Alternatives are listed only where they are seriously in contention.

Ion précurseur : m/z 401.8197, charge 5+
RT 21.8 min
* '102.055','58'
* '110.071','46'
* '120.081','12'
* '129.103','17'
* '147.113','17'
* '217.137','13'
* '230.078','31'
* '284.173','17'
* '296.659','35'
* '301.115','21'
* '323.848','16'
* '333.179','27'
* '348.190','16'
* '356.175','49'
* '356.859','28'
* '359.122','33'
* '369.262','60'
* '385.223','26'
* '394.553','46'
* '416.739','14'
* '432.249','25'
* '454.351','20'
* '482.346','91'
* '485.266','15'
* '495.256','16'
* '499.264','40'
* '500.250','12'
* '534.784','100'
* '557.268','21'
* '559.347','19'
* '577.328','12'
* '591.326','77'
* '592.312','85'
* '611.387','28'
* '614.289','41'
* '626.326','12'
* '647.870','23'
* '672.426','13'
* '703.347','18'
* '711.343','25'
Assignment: RKEDAIFHALLPGGSEHK (prob. 99%)
Elemental formula: C89H141N27O26
Error: +4.0 ppm
Matched intensity: 53%
Bonds covered: 9 of 17
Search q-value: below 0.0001
Source protein: Anhydromevalonate phosphate decarboxylase (MMP1288, Q6LXR1)
Interpreted peaks:
b9 2+	534.784
b10 2+	591.326
imm. E	102.055
y7 2+	356.175
imm. H	110.071
b10 3+	394.553
y6	614.289
b8 2+	499.264
b9 3+	356.859
b8 3+	333.179
b11 3+	432.249
y7	711.343
b11 2+	647.870
y5	557.268
y1	147.113
y1-H2O	129.103
y2	284.173
imm. F	120.081
y4	500.250

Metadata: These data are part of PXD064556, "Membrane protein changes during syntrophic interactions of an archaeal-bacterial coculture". Organisms in this study: Nitratidesulfovibrio vulgaris str. Hildenborough and Methanococcus maripaludis S2. Enzymatic digestion was performed using trypsin. Fragmentation: HCD; instrument: Orbitrap Exploris 480.